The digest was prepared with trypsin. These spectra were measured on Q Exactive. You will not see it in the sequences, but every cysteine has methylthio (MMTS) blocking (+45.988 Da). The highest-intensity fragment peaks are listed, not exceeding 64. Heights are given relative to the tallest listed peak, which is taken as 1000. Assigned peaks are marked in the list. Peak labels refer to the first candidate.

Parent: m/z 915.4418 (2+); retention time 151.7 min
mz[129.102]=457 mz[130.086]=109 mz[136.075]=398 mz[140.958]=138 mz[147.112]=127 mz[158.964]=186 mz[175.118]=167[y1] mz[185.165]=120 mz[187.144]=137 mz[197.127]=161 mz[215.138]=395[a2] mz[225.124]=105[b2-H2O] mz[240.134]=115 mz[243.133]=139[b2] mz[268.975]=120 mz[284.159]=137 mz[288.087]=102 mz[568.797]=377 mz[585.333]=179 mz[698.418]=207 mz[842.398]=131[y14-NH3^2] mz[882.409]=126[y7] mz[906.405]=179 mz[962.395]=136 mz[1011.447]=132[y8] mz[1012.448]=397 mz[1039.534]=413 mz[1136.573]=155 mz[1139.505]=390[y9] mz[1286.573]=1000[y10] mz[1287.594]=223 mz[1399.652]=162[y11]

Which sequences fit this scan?
ELTSLFQEQFMEATR
Match confidence: very high

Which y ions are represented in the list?
y1, y7, y8, y9, y10 and y11.

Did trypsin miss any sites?
The peptide contains none.